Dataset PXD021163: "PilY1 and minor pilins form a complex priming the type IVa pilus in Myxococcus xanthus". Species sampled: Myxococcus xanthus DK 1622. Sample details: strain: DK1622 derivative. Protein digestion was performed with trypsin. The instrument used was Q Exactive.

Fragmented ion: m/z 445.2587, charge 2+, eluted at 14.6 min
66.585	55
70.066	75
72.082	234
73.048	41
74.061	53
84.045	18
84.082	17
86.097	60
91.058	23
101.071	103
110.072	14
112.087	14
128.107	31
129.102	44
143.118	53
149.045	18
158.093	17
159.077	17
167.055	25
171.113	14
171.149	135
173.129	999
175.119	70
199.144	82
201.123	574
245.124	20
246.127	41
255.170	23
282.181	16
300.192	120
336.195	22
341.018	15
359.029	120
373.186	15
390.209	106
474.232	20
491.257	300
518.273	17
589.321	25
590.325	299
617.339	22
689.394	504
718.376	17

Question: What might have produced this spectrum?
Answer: TVVVTGASR (0.99)

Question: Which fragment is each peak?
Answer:
72.082 imm V
74.061 a1
112.087 imm R-17
158.093 y1-17
159.077 int(TG)
171.149 int(VV-28)
173.129 a2
175.119 y1
199.144 int(VV)
201.123 b2
245.124 y2-17
282.181 b3-18
300.192 b3
336.195 y7-18^2
373.186 y4-17
390.209 y4
474.232 y5-17
491.257 y5
590.325 y6
689.394 y7

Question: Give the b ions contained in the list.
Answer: b2 and b3.

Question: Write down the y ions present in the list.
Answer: y1, y4, y5, y6 and y7.

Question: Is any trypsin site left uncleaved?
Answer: None were missed.